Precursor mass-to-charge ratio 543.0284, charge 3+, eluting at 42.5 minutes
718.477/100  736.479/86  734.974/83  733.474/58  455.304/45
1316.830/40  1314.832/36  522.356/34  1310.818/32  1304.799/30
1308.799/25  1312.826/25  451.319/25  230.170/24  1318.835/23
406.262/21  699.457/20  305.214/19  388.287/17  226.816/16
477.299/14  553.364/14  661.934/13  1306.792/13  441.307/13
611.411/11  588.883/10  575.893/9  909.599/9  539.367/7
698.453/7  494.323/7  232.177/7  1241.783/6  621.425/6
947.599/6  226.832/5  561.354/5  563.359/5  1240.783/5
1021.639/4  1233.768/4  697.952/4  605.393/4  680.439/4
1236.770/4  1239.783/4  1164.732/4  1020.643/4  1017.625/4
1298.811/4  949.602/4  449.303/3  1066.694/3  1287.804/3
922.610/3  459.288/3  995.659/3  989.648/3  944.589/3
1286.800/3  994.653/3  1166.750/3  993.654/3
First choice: (tmtpro)-TAK(tmtpro)PVAK(tmtpro)
Reliability: 99%
Other possibilities: none
Chemical formula: C56[13C]21H134N12[15N]6O18 | Precursor error: -1.0 ppm | Matched intensity: 32% | Backbone bonds with an ion: 6 of 6 | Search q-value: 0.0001 | Order taken from the database: none
Assigned peaks:
* 305.214 = whole tag
* 406.262 = b1
* 449.303 = a2
* 451.319 = y1
* 455.304 = b3²⁺
* 459.288 = b2-H2O
* 477.299 = b2
* 522.356 = y2
* 553.364 = b5²⁺
* 575.893 = y5²⁺
* 588.883 = b6²⁺
* 611.411 = y6²⁺
* 621.425 = y3
* 718.477 = y4
* 909.599 = b3

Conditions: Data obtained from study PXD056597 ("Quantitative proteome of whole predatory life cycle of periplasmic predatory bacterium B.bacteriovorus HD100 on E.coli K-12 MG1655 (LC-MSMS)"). Taxonomy: Bdellovibrio bacteriovorus HD100. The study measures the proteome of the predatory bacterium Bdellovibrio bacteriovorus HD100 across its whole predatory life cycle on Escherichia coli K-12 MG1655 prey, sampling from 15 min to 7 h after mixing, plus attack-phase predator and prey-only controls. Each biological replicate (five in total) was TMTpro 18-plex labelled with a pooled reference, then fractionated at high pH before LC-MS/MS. Sample details: strain: HD100 and K-12 MG1655; material: cell pellet; genotype: wild type; medium: Ca/HEPES buffer. Proteins were proteolysed with trypsin. The mass spectrometer was Orbitrap Fusion Lumos.